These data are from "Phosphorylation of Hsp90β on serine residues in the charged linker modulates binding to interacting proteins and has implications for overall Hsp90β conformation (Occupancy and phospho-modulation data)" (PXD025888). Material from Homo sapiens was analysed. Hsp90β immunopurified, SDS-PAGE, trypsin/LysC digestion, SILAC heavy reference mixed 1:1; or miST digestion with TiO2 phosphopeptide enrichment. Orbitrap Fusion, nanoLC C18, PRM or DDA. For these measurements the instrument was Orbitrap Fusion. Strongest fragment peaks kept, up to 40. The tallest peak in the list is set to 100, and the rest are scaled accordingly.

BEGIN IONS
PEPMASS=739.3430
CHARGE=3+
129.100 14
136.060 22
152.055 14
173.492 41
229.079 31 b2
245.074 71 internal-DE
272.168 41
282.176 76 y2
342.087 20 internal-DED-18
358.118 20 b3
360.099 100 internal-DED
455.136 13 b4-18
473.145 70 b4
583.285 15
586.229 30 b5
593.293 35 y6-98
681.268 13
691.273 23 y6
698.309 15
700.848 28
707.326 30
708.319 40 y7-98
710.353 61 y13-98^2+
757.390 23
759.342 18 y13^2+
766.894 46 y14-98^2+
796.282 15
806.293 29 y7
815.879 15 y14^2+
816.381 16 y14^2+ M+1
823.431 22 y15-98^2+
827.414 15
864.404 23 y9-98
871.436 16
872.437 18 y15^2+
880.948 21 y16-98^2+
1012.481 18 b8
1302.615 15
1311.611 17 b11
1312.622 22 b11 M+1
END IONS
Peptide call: (ac)-ADEDLIFR(+10)LEGVDGGQS(ph)PR(+10)
Probability: 0.99
PTMs: acetylation on the N-terminus, a heavy SILAC label on R8, phosphorylation on S17 and a heavy SILAC label on R19
Molecular formula: C78[13C]12H143N18[15N]8O36P
Theoretical neutral mass: 2215.0061 Da
Mass error: +0.5 ppm
Bonds covered: 10 of 18
Organism: Homo sapiens
Observed mass: 2215.007 Da
Order taken from the database: A1-D2, F7-R8, L9-G11, G14-S17, P18-R19